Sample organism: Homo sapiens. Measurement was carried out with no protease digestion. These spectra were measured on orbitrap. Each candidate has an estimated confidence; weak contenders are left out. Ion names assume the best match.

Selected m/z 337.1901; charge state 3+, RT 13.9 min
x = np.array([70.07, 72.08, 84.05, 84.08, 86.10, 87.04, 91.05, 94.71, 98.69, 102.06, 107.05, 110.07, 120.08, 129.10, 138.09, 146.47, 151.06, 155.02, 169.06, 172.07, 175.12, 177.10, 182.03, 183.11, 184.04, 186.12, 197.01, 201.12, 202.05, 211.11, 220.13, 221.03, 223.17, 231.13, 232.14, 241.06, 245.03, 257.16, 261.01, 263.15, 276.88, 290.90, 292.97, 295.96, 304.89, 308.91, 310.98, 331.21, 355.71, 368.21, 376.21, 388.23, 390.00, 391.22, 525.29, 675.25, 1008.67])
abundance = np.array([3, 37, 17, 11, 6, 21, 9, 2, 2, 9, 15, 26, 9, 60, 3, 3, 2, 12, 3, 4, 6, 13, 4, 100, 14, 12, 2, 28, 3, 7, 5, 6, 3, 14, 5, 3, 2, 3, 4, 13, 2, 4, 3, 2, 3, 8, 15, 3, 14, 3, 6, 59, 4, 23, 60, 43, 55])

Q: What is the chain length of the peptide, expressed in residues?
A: It has 10 residues.

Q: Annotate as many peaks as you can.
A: 175.12 -> y1 +R; 232.14 -> y2 +G; 331.21 -> y3 +V; 388.23 -> y4 +G; 525.29 -> y5 +H; 263.15 -> y5^2; 355.71 -> y7^2 +GK; 391.22 -> y8^2 +A; 211.11 -> b2-H2O; 102.06 -> a1; 201.12 -> a2; 257.16 -> int(AGK); 72.08 -> imm(V); 84.05 -> imm(E-H2O); 84.08 -> imm(K-NH3); 110.07 -> imm(H)

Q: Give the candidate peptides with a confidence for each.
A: EVAGKHGVGR
Confidence: secure
Runners-up: none in contention